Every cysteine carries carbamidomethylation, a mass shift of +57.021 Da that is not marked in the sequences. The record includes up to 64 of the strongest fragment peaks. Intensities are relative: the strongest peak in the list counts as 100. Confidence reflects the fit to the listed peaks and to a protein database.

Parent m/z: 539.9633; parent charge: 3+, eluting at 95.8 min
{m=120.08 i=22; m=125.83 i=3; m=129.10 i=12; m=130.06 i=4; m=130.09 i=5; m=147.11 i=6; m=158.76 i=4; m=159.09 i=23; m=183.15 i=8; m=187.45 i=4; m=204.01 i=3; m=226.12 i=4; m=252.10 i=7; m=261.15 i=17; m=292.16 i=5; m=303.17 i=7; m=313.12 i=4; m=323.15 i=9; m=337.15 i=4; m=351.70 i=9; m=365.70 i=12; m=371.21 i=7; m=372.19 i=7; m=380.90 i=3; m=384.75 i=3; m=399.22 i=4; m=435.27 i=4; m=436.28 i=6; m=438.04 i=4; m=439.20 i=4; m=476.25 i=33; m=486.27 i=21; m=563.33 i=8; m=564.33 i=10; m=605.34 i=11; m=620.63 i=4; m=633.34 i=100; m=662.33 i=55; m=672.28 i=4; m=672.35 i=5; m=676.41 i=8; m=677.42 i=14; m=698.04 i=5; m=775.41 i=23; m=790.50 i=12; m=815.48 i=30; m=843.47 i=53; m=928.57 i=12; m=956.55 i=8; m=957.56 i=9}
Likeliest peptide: SRLEFPLLWSQNK (99%)
Mods: none
Calculated monoisotopic mass: 1616.8675 Da
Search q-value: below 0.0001
Order not shown by the fragments: S1-E4, S10-Q11
Annotated peaks:
  120.08 imm(F)
  129.10 y1-H2O
  130.09 y1-NH3
  147.11 y1
  159.09 imm(W)
  261.15 y2
  323.15 y5-NH3^2+
  365.70 b6^2+
  371.21 y3-H2O
  372.19 y3-NH3
  476.25 y4
  486.27 b4
  605.34 a5
  633.34 b5
  662.33 y5
  775.41 y6
  815.48 a7
  843.47 b7
  928.57 a8
  956.55 b8
  957.56 b8 M+1

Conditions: Enzyme: trypsin. Fragment spectra were generated by HCD and measured on Orbitrap Exploris 480.